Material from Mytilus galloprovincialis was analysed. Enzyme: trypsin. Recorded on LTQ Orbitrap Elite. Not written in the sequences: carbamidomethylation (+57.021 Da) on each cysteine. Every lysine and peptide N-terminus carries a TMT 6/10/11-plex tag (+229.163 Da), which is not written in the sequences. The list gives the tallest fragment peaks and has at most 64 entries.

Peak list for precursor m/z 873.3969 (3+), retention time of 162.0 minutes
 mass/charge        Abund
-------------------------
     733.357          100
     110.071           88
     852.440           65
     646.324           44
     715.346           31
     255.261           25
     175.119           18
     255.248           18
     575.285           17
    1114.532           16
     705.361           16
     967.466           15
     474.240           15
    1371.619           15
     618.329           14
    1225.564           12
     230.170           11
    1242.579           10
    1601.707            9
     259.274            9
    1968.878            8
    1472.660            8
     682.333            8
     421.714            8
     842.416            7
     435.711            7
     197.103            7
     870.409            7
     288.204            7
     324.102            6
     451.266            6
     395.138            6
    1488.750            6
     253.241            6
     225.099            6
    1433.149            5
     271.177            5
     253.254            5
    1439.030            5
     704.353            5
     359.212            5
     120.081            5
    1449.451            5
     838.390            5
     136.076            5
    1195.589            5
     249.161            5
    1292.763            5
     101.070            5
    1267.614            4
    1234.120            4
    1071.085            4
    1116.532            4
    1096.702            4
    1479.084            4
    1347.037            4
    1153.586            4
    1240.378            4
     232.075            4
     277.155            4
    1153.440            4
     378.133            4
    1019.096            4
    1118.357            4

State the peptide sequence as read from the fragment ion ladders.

The precursor ion (m/z 873.3969, charge 3+) has a neutral mass of 2617.169 Da.

y ions read from the C-terminal end; the starting point is water plus a proton (19.018):
y1 175.119: +156.101 = R
y2 288.204: +113.085 = L/I
y3 451.266: +163.062 = Y
y5 682.333: +231.067 = maybe A + C(+57.02); order not shown
y7 852.440: +170.107 = maybe A + V, or G + L/I; order not shown
y8 967.466: +115.026 = D
y9 1114.532: +147.066 = F
y10 1242.579: +128.047 = Q
y11 1371.619: +129.040 = E
y13 1601.707: +230.088 = maybe E + T; order not shown
Final y -> MH+: 1016.47 = a gap (residues unknown)

In the b series, reading runs from the N-terminus and begins at a proton (1.007):
b1 359.212: +358.205 = E with the terminal +229.16
b2 474.240: +115.028 = D
b3 575.285: +101.045 = T
b4 646.324: +71.039 = A
b5 733.357: +87.033 = S
b6 870.409: +137.052 = H

The complement of y 1601.707 lies 147.07 from b 870.409: M(+15.99)

Reading, N- to C-terminus: EDTASHM(ox)<230.088>EQFD<170.107><231.067>YLR (unresolved stretches are given as masses). Any L could be I.

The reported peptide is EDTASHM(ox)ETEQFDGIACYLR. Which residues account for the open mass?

The gap of 230.088 is ET, calculated 230.090.
The gap of 170.107 is GI, calculated 170.106.
The gap of 231.067 is AC(cam), calculated 231.068.
The whole peptide comes to 2617.163 Da, against 2617.169 measured.

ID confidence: very strong
Interpreted peaks:
| m/z | ion |
|---|---|
| 101.07 | immonium Q |
| 110.07 | immonium H |
| 120.08 | immonium F |
| 136.08 | immonium Y |
| 175.12 | y1 |
| 197.10 | int SH-CO |
| 225.10 | int SH |
| 230.17 | cleaved tag |
| 232.08 | int AC |
| 249.16 | int YL-CO |
| 271.18 | y2-NH3 |
| 277.16 | int YL |
| 288.20 | y2 |
| 324.10 | int CY |
| 359.21 | b1 |
| 378.13 | int M(ox)ET |
| 395.14 | int ACY |
| 435.71 | b6++ |
| 451.27 | y3 |
| 474.24 | b2 |
| 575.29 | b3 |
| 618.33 | a4 |
| 646.32 | b4 |
| 682.33 | y5 |
| 705.36 | a5 |
| 715.35 | b5-H2O |
| 733.36 | b5 |
| 842.42 | a6 |
| 852.44 | y7 |
| 870.41 | b6 |
| 967.47 | y8 |
| 1114.53 | y9 |
| 1225.56 | y10-NH3 |
| 1242.58 | y10 |
| 1371.62 | y11 |
| 1601.71 | y13 |